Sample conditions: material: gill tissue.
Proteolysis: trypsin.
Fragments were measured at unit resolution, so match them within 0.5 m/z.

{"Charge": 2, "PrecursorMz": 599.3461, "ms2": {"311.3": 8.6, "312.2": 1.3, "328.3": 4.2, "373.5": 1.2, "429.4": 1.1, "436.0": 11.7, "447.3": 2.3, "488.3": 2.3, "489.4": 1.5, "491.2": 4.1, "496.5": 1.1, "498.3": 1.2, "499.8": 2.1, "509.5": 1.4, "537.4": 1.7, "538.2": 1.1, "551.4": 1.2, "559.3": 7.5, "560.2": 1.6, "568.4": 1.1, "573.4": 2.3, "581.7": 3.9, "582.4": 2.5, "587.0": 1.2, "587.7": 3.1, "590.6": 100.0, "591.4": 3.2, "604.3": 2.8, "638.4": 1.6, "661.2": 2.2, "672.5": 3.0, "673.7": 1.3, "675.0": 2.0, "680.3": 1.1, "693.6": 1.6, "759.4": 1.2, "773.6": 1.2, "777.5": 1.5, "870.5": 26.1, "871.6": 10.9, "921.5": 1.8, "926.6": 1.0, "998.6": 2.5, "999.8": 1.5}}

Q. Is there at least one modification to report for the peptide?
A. None.

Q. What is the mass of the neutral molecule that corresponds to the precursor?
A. With 1.00728 as the proton mass, (m/z − 1.00728) × 2 = 1196.678 Da.

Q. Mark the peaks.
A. {"488.3": "y4", "559.3": "y5 +A", "672.5": "y6 +L", "870.5": "y8 +PT", "436.0": "y8²⁺", "998.6": "y9 +Q", "499.8": "y9²⁺", "311.3": "b3-NH3", "590.6": "precursor-H2O²⁺", "560.2": "y5 iso1", "673.7": "y6 iso1", "871.6": "y8 iso1", "999.8": "y9 iso1"}

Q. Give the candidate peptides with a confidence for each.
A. QAQPTLADILK - high

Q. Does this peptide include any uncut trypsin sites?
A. None present.